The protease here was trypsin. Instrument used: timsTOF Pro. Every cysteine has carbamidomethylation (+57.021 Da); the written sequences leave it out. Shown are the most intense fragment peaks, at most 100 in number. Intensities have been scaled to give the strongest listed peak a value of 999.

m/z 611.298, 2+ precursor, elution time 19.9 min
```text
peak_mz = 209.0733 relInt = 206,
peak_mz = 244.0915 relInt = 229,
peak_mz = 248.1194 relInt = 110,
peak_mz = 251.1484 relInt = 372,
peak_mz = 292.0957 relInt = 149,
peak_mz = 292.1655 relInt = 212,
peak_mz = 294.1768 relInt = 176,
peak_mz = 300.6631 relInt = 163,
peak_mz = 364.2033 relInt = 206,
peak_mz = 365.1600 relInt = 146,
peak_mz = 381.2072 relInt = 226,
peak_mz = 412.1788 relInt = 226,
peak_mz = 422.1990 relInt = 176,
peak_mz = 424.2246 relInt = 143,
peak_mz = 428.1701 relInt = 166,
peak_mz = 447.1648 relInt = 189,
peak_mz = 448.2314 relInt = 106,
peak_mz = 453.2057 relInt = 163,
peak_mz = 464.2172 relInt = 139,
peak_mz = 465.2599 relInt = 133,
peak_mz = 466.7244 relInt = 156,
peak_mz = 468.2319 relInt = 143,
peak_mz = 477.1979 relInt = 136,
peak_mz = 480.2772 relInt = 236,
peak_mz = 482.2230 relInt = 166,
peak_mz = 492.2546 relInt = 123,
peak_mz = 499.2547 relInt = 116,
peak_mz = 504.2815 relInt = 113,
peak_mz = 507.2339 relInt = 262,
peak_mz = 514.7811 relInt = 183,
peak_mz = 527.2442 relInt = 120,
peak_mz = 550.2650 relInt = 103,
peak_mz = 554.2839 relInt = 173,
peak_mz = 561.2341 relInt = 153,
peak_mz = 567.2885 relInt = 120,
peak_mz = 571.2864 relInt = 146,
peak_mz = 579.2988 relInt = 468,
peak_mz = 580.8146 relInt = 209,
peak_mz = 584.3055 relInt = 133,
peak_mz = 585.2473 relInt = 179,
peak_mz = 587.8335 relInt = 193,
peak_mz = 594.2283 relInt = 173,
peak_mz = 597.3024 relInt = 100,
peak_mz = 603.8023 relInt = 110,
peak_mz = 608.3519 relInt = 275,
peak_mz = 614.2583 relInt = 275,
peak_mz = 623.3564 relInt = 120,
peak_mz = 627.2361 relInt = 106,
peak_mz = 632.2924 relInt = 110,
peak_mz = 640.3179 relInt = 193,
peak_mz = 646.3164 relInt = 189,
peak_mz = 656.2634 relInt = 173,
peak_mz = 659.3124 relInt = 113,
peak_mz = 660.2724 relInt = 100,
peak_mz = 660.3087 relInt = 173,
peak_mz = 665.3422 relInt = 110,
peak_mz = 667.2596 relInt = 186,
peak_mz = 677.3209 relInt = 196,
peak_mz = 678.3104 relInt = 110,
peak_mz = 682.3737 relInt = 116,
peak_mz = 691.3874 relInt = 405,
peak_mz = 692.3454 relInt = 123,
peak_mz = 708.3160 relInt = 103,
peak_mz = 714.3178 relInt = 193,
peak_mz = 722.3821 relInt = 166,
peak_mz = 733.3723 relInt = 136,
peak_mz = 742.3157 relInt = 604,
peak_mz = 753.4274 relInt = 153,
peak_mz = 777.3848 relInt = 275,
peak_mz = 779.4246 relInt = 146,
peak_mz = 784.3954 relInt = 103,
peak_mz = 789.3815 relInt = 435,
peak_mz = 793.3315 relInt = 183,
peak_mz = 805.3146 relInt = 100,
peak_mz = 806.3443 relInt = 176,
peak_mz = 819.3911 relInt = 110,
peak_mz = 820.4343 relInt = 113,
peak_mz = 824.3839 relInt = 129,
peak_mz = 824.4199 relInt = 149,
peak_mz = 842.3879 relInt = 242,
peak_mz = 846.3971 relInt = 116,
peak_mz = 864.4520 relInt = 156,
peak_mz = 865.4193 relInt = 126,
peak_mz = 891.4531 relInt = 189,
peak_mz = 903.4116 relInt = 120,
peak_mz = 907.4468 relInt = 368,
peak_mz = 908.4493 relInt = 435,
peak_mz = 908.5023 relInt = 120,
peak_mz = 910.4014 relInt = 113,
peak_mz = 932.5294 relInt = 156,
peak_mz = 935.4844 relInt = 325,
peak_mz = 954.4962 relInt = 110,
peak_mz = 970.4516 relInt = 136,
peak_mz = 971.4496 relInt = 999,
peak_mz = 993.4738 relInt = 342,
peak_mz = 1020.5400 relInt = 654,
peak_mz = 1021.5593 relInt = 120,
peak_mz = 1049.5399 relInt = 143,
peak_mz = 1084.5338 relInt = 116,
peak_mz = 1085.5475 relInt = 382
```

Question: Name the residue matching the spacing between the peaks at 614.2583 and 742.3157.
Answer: The observed gap, 128.0574, agrees with the residue mass of glutamine (Q), 128.0586.

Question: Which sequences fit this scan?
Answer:
  HLSEM[Oxidation]QVSFK | firm, 99%

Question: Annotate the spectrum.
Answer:
- y(2), 294.18
- y(3), 381.21
- y(4), 480.28
- y(5), 608.35
- y(8), 971.45
- y(9), 1084.53
- b(2), 251.15
- b(5), 614.26
- b(6), 742.32
- y(8)-CH4SO, 907.45
- b(7)-CH4SO, 777.38
- b(8)-H2O, 910.40
- a(6), 714.32
- precursor-CH4SO^2, 579.30

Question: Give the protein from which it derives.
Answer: Bactericidal permeability-increasing protein (LOC110492346, A0A8C7U4H1, Oncorhynchus mykiss), residues 202 to 211; it is shared, with other genes numbering 3.

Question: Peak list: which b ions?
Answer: b2, b5 and b6.

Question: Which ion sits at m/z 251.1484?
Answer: Assignment for m/z 251.1484: b(2), i.e. the first 2 residues (HL), charge 1+.

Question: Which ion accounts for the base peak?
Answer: The peak at m/z 971.4496 comes from y(8), that is, the last 8 residues (SEMQVSFK), charge 1+.